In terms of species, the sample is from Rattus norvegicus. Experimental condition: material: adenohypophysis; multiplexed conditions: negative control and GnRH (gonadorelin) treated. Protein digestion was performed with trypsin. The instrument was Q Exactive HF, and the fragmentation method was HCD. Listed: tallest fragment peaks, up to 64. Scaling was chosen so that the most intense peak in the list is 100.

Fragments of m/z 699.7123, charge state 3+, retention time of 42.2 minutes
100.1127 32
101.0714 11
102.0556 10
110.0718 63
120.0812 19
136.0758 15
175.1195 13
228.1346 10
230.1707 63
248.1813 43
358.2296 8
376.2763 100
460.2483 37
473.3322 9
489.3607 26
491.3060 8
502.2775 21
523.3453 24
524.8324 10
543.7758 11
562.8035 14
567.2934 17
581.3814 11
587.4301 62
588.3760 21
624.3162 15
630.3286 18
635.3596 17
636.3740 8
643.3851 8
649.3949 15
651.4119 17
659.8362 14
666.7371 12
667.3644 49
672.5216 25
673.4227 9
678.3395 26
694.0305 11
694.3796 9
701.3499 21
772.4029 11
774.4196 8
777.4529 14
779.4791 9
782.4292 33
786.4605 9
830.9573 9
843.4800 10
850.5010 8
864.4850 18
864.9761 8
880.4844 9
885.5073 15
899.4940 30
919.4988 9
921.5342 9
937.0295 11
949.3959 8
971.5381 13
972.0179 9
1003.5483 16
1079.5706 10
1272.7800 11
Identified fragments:
101.0714 → imm(Q)
102.0556 → imm(E)
110.0718 → imm(H)
120.0812 → imm(F)
136.0758 → imm(Y)
230.1707 → whole tag
376.2763 → y1
460.2483 → b5^2
523.3453 → y2
567.2934 → b7^2
624.3162 → b8^2
659.8362 → b9^2
694.0305 → precursor-17^3
782.4292 → b4
850.5010 → y5
1079.5706 → y7
Best candidate: [TMT6plex]-YLFEHVDNAQQFK[TMT6plex]
Posterior probability: 0.98
Competing matches: n/a
PTMs: a TMT 6/10/11-plex tag on the N-terminus and a TMT 6/10/11-plex tag on K13
Elemental formula: C92[13C]8H147N21[15N]2O26
Calculated monoisotopic mass: 2096.1097 Da
Explained intensity: 37%
Protein's organism: Rattus norvegicus
Observed mass: 2096.115 Da
Residues whose order the peaks leave open: Y1-E4